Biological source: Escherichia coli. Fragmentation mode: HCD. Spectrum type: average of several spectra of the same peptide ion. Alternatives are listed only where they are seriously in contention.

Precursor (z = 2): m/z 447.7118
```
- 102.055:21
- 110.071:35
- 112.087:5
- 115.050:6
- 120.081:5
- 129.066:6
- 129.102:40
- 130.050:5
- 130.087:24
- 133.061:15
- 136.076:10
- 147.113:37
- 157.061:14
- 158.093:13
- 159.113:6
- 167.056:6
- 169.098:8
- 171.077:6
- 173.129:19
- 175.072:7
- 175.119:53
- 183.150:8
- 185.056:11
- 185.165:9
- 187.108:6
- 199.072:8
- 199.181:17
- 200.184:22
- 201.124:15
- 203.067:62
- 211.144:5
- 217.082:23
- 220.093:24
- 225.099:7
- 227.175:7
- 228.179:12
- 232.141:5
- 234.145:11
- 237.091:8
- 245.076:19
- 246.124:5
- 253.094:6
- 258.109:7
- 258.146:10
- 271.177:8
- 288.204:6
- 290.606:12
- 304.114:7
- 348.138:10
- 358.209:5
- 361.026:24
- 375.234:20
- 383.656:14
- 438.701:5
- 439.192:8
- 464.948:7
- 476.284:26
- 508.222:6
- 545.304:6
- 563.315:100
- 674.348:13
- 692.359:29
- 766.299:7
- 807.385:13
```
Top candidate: SN[+0.9840]ESTSIR (confidence 99%)
PTMs: deamidation on N2
Molecular formula: C34H59N11O17
Cleavages seen: 7 of 7
Residues whose order the peaks leave open: none
Fragment assignments: immonium E at 102.055, immonium R-17 at 112.087, y1-17 at 158.093, internal SI-28 at 173.129, a2 at 175.072, y1 at 175.119, b2-18 at 185.056, internal ES-18 at 199.072, internal SI at 201.124, b2 at 203.067, internal ES at 217.082, internal N[+0.9840]E at 245.076, y2-17 at 271.177, y2 at 288.204, a3 at 304.114, y3-17 at 358.209, y3 at 375.234, y4 at 476.284, y5-18 at 545.304, y5 at 563.315, y6-18 at 674.348, y6 at 692.359, y7 at 807.385